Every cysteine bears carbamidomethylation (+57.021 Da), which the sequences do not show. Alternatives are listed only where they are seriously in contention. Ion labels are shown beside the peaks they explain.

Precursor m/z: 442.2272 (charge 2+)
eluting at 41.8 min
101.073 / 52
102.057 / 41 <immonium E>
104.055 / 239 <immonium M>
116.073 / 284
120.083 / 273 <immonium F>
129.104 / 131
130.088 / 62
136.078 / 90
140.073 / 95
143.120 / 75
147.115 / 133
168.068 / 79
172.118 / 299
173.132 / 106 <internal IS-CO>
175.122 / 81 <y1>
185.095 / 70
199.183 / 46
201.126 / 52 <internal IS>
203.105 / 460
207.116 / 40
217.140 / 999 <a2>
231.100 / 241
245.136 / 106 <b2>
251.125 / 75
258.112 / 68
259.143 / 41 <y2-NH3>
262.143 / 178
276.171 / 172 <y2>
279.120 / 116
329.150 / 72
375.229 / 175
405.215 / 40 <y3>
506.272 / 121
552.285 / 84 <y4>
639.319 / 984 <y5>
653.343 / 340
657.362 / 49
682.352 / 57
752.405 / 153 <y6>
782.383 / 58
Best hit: MISFETR - firm
Mods: none
Calculated mass: 882.4269 Da
Matched intensity: 49%
Cleavages seen: 6 of 6
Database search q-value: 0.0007
Protein's organism: Brochothrix thermosphacta
Likely also present: TEFMLDK (2+), giving 147.115 is y1; 231.100 is b2; 262.143 is y2; 375.229 is y3; 506.272 is y4; 653.343 is y5; 782.383 is y6

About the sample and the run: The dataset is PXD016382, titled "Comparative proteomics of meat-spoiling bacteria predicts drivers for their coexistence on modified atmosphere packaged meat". Conditions of this sample: material: bacterial cells; medium: meat simulation medium; time: exponential growth phase. enzyme=trypsin. Peptides were fragmented with HCD and the spectra were recorded on Q Exactive HF-X.